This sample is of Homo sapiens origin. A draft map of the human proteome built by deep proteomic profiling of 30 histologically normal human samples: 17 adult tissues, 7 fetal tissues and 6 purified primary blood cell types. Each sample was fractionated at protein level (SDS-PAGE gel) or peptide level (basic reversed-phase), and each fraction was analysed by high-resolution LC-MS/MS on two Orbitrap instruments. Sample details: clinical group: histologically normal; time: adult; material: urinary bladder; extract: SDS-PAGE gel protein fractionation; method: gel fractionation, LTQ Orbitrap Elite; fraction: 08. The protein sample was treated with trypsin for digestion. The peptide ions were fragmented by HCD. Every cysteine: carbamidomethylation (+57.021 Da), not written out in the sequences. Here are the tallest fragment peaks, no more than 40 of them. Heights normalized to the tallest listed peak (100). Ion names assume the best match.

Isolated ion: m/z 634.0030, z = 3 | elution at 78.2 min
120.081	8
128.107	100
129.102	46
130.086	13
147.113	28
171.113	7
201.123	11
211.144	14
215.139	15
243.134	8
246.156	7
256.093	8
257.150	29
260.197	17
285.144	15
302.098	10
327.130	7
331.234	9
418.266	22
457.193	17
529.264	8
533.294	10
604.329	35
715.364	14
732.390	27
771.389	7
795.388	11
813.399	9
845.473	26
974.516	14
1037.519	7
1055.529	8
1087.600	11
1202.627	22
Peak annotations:
- 147.113: y1 +K
- 260.197: y2 +I
- 331.234: y3 +A
- 418.266: y4 +S
- 533.294: y5 +D
- 604.329: y6 +A
- 732.390: y7 +Q
- 845.473: y8 +L
- 974.516: y9 +E
- 1087.600: y10 +L
- 1202.627: y11 +D
- 285.144: b2 +(+42.01)-LE
- 457.193: b4 +GD
- 813.399: b7 +LKD
- 1055.529: b9 +LE
- 129.102: y1-H2O
- 130.086: y1-NH3
- 201.123: y4-NH3^2+
- 715.364: y7-NH3
- 795.388: b7-H2O
- 1037.519: b9-H2O
- 128.107: a1
- 257.150: a2
- 215.139: internal-LE-CO
- 243.134: internal-LE
- 302.098: internal-EGD
Top candidate: (+42.01)-LEGDLKDLELQADSAIK
Reliability: 0.99
Elemental formula: C82H138N20O31; Calculated monoisotopic mass: 1898.9837 Da; Intensity explained: 89%; Backbone bonds with an ion: 13 of 16; Source protein: Myosin-11 (MYH11, P35749); Species: Homo sapiens; Order taken from the database: L1-E2, G3-D4, L5-K6